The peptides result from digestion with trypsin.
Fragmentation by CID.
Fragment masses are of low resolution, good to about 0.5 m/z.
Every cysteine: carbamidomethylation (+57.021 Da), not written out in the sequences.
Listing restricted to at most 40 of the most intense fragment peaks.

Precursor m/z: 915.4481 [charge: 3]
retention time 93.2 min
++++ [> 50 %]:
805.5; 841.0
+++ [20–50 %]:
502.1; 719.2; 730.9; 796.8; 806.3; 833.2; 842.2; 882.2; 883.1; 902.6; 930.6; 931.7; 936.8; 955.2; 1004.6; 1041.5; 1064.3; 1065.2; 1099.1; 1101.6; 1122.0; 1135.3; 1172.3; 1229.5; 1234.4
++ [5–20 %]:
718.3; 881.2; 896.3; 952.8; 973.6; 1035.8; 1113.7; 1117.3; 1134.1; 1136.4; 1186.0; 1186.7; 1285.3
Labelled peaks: {"y10": 1172.3, "y14^2": 805.5, "y15^2": 841.0, "y19^2": 1035.8, "y23^2": 1229.5, "b11": 1064.3, "b12": 1135.3, "b23^2": 1186.7, "b12-18": 1117.3, "b5 or y4": 502.1, "y21^2 or b22^2": 1122.0, "b11+i": 1065.2, "b12+i": 1136.4}
First choice: DATN[Deamidated]VGDEGGFAPNILENNEALELLK [fair, 75%]
Precursor neutral mass: 2743.322 Da